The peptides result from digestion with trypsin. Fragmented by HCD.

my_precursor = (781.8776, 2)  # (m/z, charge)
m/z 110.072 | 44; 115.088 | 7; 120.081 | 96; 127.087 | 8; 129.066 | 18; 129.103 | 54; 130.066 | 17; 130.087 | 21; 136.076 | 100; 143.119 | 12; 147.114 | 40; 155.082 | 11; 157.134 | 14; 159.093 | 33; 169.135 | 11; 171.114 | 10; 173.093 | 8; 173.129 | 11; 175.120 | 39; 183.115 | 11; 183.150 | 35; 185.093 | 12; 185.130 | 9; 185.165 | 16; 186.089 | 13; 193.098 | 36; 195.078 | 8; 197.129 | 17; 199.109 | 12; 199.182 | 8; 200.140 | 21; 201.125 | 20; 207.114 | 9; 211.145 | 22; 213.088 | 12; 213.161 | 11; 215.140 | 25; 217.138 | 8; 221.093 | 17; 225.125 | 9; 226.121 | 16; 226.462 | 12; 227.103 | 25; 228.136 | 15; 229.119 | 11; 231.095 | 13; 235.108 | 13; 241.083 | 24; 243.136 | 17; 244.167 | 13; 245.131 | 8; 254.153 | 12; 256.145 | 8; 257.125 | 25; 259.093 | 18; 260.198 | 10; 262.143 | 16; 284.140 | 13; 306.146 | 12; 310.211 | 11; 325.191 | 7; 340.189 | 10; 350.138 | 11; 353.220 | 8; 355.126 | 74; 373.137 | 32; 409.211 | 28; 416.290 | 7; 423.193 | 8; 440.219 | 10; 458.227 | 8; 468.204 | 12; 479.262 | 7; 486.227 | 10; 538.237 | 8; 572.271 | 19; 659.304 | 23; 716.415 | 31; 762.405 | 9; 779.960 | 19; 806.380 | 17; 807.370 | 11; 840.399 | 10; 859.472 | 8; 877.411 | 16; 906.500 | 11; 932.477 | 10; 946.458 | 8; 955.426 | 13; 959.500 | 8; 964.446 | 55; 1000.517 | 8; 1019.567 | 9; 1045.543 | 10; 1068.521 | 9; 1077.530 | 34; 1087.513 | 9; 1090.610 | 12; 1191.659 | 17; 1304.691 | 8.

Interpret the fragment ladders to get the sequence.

From precursor m/z 781.8776 and charge 2+, the neutral mass comes to 1561.741 Da.

From the C-terminus, the y series, with water plus one proton (19.018) as its origin:
y1 147.114: +128.096 = K
y2 262.143: +115.029 = D
y3 409.211: +147.068 = F
y4 572.271: +163.060 = Y
y5 659.304: +87.033 = S
y6 806.380: +147.076 = F
y7 877.411: +71.031 = A
y8 964.446: +87.035 = S
y9 1077.530: +113.084 = L/I
From the final y ion to the whole peptide (MH+): 485.22 = a gap that this step does not resolve

In the b series, reading runs from the N-terminus and begins at a proton (1.007):
b2 259.093: +258.086 = tentatively E + E
b3 373.137: +114.044 = N
b4 486.227: +113.090 = L/I

These singly charged ions give only part of the sequence: <gap 258.086>NLLSAFSYFDK. Any L could be I.

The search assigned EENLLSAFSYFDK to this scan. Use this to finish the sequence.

Gap 258.086 -> EE (258.085)
Total: 1561.730 Da calculated, 1561.741 Da from the precursor.

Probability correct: 0.90
Fragment ions: 120.08 -> imm. F; 129.10 -> y1-H2O; 130.09 -> y1-NH3; 136.08 -> imm. Y; 147.11 -> y1; 231.10 -> a2; 241.08 -> b2-H2O; 259.09 -> b2; 262.14 -> y2; 306.15 -> int SAF; 355.13 -> b3-H2O; 373.14 -> b3; 409.21 -> y3; 458.23 -> a4; 468.20 -> b4-H2O; 486.23 -> b4; 572.27 -> y4; 659.30 -> y5; 806.38 -> y6; 877.41 -> y7; 964.45 -> y8; 1077.53 -> y9